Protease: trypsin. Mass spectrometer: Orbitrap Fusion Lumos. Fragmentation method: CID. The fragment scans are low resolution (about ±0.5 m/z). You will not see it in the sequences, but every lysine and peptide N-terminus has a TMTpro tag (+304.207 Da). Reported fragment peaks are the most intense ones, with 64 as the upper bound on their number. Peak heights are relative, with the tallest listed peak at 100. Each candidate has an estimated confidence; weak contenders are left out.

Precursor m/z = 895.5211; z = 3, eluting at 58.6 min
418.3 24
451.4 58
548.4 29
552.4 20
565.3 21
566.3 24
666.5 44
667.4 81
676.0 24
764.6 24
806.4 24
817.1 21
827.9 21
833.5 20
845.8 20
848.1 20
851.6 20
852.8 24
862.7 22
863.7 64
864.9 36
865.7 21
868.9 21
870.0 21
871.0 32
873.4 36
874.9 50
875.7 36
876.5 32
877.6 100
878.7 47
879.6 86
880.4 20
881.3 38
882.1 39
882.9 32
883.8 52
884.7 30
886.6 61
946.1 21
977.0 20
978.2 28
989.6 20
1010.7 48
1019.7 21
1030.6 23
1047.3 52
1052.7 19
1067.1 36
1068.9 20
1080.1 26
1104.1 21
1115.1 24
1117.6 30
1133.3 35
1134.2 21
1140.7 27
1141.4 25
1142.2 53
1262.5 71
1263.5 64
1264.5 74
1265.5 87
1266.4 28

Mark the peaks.
y1 = 451.4, y13(2+) = 1047.3, b13(2+) = 1010.7, y12(3+) = 666.5, b14(2+) = 1067.1, y15(2+) = 1133.3, b15(2+) = 1117.6, b7 = 1030.6, b12(2+) = 946.1, b10(2+) = 817.1, y9(2+) = 827.9, y2 = 552.4, y6 = 1052.7

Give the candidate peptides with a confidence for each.
DTAPVLEGLKEEEITK
Assignment confidence: 99%
Not ruled out: n/a

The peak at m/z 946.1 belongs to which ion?
m/z 946.1 = b12(2+); the first 12 residues (DTAPVLEGLKEE), charge 2+.

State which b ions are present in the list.
b7, b10, b12, b13, b14 and b15.

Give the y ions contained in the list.
y1, y2, y6, y9, y12, y13 and y15.

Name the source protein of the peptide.
Mitochondrial proton/calcium exchanger protein (LETM1, O95202), residues 527 to 542.